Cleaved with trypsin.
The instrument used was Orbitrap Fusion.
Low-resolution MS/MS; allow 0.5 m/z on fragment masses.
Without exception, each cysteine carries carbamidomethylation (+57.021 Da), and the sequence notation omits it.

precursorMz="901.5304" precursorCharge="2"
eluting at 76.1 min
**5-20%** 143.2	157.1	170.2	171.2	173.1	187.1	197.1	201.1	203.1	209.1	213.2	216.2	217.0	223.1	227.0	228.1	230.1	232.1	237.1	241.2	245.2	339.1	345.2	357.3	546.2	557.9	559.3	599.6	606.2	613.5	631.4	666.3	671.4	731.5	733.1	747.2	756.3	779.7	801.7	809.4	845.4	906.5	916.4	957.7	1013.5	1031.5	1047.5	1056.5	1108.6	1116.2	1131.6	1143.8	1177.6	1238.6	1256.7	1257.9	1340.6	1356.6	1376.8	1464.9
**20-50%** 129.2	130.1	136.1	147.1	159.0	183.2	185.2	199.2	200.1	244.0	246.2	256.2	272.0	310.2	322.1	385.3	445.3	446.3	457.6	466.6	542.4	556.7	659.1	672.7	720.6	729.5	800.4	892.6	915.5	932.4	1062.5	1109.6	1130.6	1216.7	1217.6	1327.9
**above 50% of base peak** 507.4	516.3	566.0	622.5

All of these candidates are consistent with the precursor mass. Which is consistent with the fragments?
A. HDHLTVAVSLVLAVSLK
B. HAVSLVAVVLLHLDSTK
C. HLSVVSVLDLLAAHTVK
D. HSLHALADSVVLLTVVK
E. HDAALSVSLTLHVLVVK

Which one? D, HSLHALADSVVLLTVVK. The counts of b and y ions that match are 5 for A, 2 for B, 4 for C, 24 for D and 6 for E.

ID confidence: 99%
Matched peaks:
y1-H2O 129.2
y1 147.1
a2 197.1
y2 246.2
a3 310.2
y3 345.2
y4 446.3
b10(2+) 516.3
y5-NH3 542.4
b5 546.2
y5 559.3
b11(2+) 566.0
b12(2+) 622.5
a6 631.4
y6 672.7
y14(2+) 733.1
b8 845.4
precursor-H2O(2+) 892.6
b9 932.4
y9 957.7
b10-H2O 1013.5
b10 1031.5
b11 1130.6
b11 iso1 1131.6
y11 1143.8
y12 1256.7
y13 1327.9
b13 1356.6
y14 1464.9